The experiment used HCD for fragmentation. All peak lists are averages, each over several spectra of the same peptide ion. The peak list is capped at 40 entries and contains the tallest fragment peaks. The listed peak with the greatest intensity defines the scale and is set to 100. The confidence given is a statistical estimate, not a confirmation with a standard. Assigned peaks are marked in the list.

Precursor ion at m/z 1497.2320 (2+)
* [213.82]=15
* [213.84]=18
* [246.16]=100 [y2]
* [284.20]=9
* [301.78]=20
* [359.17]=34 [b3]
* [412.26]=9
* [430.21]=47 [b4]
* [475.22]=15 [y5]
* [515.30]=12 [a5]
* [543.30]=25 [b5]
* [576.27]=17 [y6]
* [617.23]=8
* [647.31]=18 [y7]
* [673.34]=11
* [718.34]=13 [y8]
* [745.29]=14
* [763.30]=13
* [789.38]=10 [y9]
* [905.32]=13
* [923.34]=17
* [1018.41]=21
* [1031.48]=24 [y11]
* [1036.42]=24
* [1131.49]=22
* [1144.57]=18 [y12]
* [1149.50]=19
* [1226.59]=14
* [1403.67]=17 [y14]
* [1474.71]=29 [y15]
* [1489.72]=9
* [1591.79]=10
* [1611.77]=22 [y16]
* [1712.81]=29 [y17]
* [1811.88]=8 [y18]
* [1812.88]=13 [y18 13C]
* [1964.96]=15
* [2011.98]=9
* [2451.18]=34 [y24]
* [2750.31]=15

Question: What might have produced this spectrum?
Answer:
- VMQALPDVEQAVTHAC[+57.0215]VINQAAATGGDAR - 99%

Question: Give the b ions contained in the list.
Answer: b3, b4 and b5.